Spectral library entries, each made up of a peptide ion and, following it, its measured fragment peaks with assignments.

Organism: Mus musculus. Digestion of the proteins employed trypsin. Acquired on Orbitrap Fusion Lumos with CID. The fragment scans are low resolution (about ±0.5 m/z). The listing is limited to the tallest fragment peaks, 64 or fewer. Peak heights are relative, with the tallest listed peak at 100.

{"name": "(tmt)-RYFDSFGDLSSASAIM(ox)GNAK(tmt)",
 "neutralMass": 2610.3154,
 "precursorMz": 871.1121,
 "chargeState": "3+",
 "peaks": [[376.26,11,"y1"],[406.19,9,"b4++"],[447.29,6,"y2"],[609.28,31,"b8++"],[610.03,6],[618.38,22,"y4"],[659.46,10],[701.48,15],[709.47,7,"b10++"],[752.87,7,"b11++"],[765.46,16,"y5"],[774.60,5],[779.47,7],[788.61,12,"b12++"],[797.67,5],[805.52,8],[807.42,12],[810.49,4],[811.41,7,"b4"],[814.55,14],[815.49,5],[816.47,4],[817.26,6],[818.22,6],[822.88,8,"b13-H2O++"],[823.49,6],[825.06,5],[829.57,4],[830.59,7],[831.82,18,"b13++"],[832.48,7],[834.55,5],[835.65,10],[837.93,6],[838.81,18],[839.47,100],[840.64,6],[843.76,20],[844.56,10],[845.69,5],[849.89,62],[851.04,7],[852.78,9],[853.42,16],[855.13,7],[858.31,13,"b14-H2O++"],[859.08,12],[862.08,10],[910.02,6],[924.08,33,"b15++"],[965.68,11],[972.58,4],[997.61,22,"b16++"],[1019.48,7,"y8-NH3"],[1026.14,7,"b17++"],[1036.54,9,"y8"],[1082.76,6],[1083.49,10,"b18++"],[1118.68,8,"b19++"],[1217.53,6,"b8"],[1218.60,5,"b8 isotope"],[1227.24,6],[1330.68,5,"b9"],[1394.70,7,"y12"]]}
How sure: 99%

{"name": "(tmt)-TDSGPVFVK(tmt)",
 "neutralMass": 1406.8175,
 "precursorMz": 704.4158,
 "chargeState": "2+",
 "peaks": [[230.11,4],[331.22,2,"b1"],[376.25,13,"y1"],[445.30,2],[446.21,23,"b2"],[447.29,2,"b2 isotope"],[473.28,2],[475.28,8,"y2"],[505.26,2,"a3"],[533.27,5,"b3"],[582.67,2],[590.32,7,"b4"],[603.34,2],[621.59,2],[622.40,11,"y3"],[623.26,2,"y3 isotope"],[625.99,2],[637.50,2],[638.62,2],[660.06,3],[661.41,3],[663.46,2],[669.03,3],[672.41,100],[674.52,2],[676.53,3],[677.63,4],[681.05,2],[682.33,7],[683.16,12],[686.38,9],[687.33,2,"b5"],[688.62,3],[689.26,3],[690.16,2],[691.39,3],[692.35,4],[695.42,17,"precursor-H2O++"],[758.30,3,"a6"],[786.38,8,"b6"],[818.50,8,"y5"],[819.56,3,"y5 isotope"],[875.55,9,"y6"],[876.53,2,"y6 isotope"],[905.47,3,"a7"],[933.45,10,"b7"],[934.52,2,"b7 isotope"],[938.45,2],[962.57,28,"y7"],[963.63,4,"y7 isotope"],[1032.52,12,"b8"],[1033.48,2,"b8 isotope"],[1050.54,2],[1077.57,6,"y8"],[1178.62,6],[1231.56,2],[1232.65,2],[1233.62,2],[1249.66,13],[1250.64,16],[1251.61,7],[1252.62,9],[1253.65,9],[1254.59,2]]}
How sure: 99%

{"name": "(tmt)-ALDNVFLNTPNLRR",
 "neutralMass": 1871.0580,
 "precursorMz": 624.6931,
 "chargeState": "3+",
 "peaks": [[230.15,9],[371.44,9],[376.20,18],[378.73,10,"y6++"],[435.89,8,"y7++"],[456.33,12],[475.26,13],[483.92,10],[492.45,8,"y8++"],[529.23,50,"b3"],[530.12,12,"b3 isotope"],[534.05,14],[542.28,18],[565.91,13,"y9++"],[567.26,10],[586.04,8],[592.77,14],[593.46,17],[595.31,12],[596.09,9],[599.56,8],[603.18,9],[603.82,9],[604.44,13],[606.44,14],[607.27,11],[609.30,18,"b9++"],[610.14,61],[613.21,22],[613.98,9],[615.88,32],[618.82,21,"precursor-H2O+++"],[638.30,21,"y5-NH3"],[643.31,30,"b4"],[644.32,11,"b4 isotope"],[655.25,19,"y5"],[656.13,9,"y5 isotope"],[672.55,100,"y11++"],[683.62,9],[714.37,9],[730.34,9,"y12++"],[739.38,11,"y6-NH3"],[741.39,11],[742.41,73,"b5"],[743.48,11,"b5 isotope"],[748.49,16],[774.40,14],[786.64,18,"y13++"],[822.02,15],[835.65,20],[836.64,10],[840.46,20,"b13-H2O++"],[849.34,54,"b13++"],[849.97,45],[853.36,19],[857.71,65],[858.60,73],[859.39,25],[860.12,10],[870.37,10,"y7"],[889.43,36,"b6"],[890.43,12,"b6 isotope"],[966.38,14],[1002.48,14,"b7"]]}
How sure: 99%

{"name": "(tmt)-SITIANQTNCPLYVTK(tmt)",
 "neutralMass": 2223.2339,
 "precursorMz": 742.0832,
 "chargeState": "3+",
 "peaks": [[374.24,6],[376.33,52,"y1"],[475.47,42,"y6++"],[476.45,7],[477.35,100,"y2"],[478.37,13,"y2 isotope"],[479.48,9],[521.46,6],[526.99,9,"y7++"],[529.75,15,"b8++"],[530.37,7],[531.42,7,"b3"],[576.45,70,"y3"],[577.53,14,"y3 isotope"],[584.03,7,"y8++"],[629.58,22],[634.41,6,"y9++"],[638.34,74,"b10++"],[638.94,31],[644.43,22,"b4"],[678.59,8],[687.01,14,"b11++"],[706.44,32],[710.11,6],[711.03,6],[715.45,21,"b5"],[717.91,7],[720.55,11],[721.44,17,"y4-H2O"],[724.55,12],[725.69,7],[726.39,8],[730.50,34],[733.12,8],[788.42,11],[790.59,9],[791.63,7],[793.21,7],[802.41,6],[807.99,7],[808.90,8],[811.15,8],[816.21,18],[816.99,8],[825.17,96,"b13++"],[829.50,11,"b6"],[864.21,12],[866.14,18],[874.71,100,"b14++"],[913.07,8],[916.20,16,"b15-H2O++"],[925.21,67,"b15++"],[949.56,52,"y6"],[950.54,17,"y6 isotope"],[957.54,16,"b7"],[990.17,6],[1026.12,8],[1034.67,8,"y7-H2O"],[1052.55,11,"y7"],[1058.55,10,"b8"],[1166.60,9,"y8"],[1172.62,15,"b9"],[1275.61,41,"b10"],[1276.59,18,"b10 isotope"]]}
How sure: 99%